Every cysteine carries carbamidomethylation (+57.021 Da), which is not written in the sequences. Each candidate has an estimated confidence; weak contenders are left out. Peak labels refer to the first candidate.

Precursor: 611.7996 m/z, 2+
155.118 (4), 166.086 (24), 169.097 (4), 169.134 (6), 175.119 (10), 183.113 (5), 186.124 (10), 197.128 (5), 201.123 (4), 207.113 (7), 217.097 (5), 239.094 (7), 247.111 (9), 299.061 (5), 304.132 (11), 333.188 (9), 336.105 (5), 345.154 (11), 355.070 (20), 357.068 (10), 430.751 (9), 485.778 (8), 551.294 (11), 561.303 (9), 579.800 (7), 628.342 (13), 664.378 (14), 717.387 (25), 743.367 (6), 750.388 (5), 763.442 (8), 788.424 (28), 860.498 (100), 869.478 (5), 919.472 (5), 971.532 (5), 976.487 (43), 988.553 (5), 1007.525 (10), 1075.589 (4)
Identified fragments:
| m/z | ion |
|---|---|
| 175.119 | y1 |
| 333.188 | y3 |
| 561.303 | y5 |
| 717.387 | y7 |
| 788.424 | y8 |
| 919.472 | y9 |
| 976.487 | y10 |
| 247.111 | b2 |
| 304.132 | b3 |
| 183.113 | b2-CH4SO |
| 579.800 | precursor-CH4SO++ |
| 336.105 | M[Oxidation]GM internal |
Top hit: VM[Oxidation]GMAGVLDSAR - high, 99%
Mods: oxidation on M2 | Precursor error: +0.1 ppm | Matched intensity: 34% | Backbone bonds with an ion: 7 of 11 | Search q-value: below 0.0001 | Source protein: Malate dehydrogenase 1 (mdh1, O67655) | Protein positions: 155-166 | Measured neutral mass: 1221.585 Da | Order not shown by the fragments: V1-M2, G6-V7, L8-D9, S10-A11
Apparently also in the isolation window: FSQPVINVYR [z=2] - y4 551.294, y5 664.378, y6 763.442, y7 860.498, y8 988.553, y9 1075.589

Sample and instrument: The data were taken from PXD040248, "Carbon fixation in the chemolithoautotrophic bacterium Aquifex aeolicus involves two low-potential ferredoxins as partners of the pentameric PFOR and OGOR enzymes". The sample analysed here came from Aquifex aeolicus. Conditions of this sample: strain: VF5; material: cells; medium: SME mineral medium with thiosulfate under H2/CO2; time: late exponential phase; extract: total protein extract (5% SDS), S-Trap digestion. Proteolytic enzyme: trypsin. The mass spectrometer used was Q Exactive, with HCD as the fragmentation method.